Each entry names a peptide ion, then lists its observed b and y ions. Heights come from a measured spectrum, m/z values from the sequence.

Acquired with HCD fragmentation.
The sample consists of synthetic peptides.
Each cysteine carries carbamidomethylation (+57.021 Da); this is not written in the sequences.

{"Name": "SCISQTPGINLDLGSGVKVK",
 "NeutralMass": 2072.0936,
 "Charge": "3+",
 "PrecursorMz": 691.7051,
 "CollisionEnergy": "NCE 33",
 "masses": [147.113, 246.181, 248.070, 361.154, 374.276, 448.186, 530.366, 674.420, 698.912, 749.435, 787.504, 856.981, 902.531, 913.523, 1015.615, 1129.658, 1396.816],
 "heights": [260, 70, 1000, 150, 140, 50, 40, 270, 890, 290, 190, 70, 300, 60, 70, 340, 350],
 "annotation": ["y1", "y2", "b2", "b3", "y3", "b4", "y5", "y7", "y14(2+)", "y15(2+)", "y8", "y17(2+)", "y9", "y18(2+)", "y10", "y11", "y14"]}

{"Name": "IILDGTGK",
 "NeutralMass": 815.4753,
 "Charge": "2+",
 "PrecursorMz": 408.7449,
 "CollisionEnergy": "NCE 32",
 "masses": [147.113, 204.134, 227.175, 305.182, 362.203, 477.230, 590.314, 703.398],
 "heights": [80, 340, 220, 130, 550, 350, 1000, 260],
 "annotation": ["y1", "y2", "b2", "y3", "y4", "y5", "y6", "y7"]}

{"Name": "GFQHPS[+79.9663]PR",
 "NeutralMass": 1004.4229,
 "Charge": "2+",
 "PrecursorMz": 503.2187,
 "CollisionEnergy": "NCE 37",
 "masses": [175.119, 205.097, 272.172, 333.156, 337.145, 470.215, 536.223],
 "heights": [550, 130, 1000, 90, 80, 160, 130],
 "annotation": ["y1", "b2", "y2", "b3", "y5(2+)", "b4", "y4"]}

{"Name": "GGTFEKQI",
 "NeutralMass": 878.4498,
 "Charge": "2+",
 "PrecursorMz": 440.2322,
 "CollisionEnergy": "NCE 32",
 "masses": [115.050, 132.102, 216.098, 260.160, 332.687, 363.166, 374.685, 388.255, 492.209, 517.298, 620.304, 664.366, 748.362, 765.414],
 "heights": [170, 1000, 390, 320, 110, 40, 50, 500, 80, 490, 70, 390, 480, 40],
 "annotation": ["b2", "y1", "b3", "y2", "y5(2+)", "b4", "b7(2+)", "y3", "b5", "y4", "b6", "y5", "b7", "y6"]}